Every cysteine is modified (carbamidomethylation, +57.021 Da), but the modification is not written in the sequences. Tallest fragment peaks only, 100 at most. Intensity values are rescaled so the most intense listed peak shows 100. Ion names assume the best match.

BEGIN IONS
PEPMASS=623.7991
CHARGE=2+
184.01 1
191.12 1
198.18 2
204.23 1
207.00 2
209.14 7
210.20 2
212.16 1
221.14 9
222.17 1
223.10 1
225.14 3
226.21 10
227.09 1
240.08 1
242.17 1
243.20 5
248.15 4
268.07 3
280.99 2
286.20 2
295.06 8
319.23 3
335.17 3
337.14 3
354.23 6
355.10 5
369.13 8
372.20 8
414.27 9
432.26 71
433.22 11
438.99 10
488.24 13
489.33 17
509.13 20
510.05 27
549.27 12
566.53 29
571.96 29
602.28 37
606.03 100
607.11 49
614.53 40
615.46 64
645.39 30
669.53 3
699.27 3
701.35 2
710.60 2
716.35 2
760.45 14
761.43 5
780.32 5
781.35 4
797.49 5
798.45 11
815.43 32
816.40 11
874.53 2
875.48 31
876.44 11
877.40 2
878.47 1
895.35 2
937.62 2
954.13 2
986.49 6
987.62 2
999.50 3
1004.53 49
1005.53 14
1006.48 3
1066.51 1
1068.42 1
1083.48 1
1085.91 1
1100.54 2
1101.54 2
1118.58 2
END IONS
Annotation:
* 225.14 = b_2-H2O+
* 226.21 = b_2-NH3+
* 243.20 = b_2+
* 248.15 = y_2+
* 335.17 = y_3+
* 354.23 = b_3-H2O+
* 372.20 = b_3+
* 414.27 = y_4-H2O+
* 432.26 = y_4+
* 433.22 = y_4+ iso1
* 602.28 = b_5+
* 614.53 = precursor-H2O++
* 645.39 = y_6+
* 699.27 = b_6-NH3+
* 716.35 = b_6+
* 760.45 = y_7+
* 761.43 = y_7+ iso1
* 797.49 = b_7-H2O+
* 798.45 = b_7-NH3+
* 815.43 = b_7+
* 816.40 = b_7+ iso1
* 875.48 = y_8+
* 876.44 = y_8+ iso1
* 895.35 = b_8-NH3+
* 986.49 = y_9-H2O+
* 987.62 = y_9-H2O+ iso1
* 999.50 = b_9+
* 1004.53 = y_9+
* 1005.53 = y_9+ iso1
* 1100.54 = b_10+
* 1101.54 = b_10+ iso1
ID: NKEN(+0.98)DNVPSTK
How sure: 95%
Formula: C50H83N15O22
Precursor error: -0.1 ppm
Matched intensity: 48%
Protein match: Transcription regulatory protein SNF12 (SNF12, P53628)
Stretches of unproven order: N1-K2

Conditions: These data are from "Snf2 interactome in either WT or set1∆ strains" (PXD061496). Taxon: Saccharomyces cerevisiae. Recorded for this sample: material: Snf2-GFP affinity purification; extract: GFP nanobody pull-down, in-gel trypsin digest. Proteins were digested with trypsin. The measurements were made on Orbitrap Fusion. The fragment scans are low resolution (about ±0.5 m/z).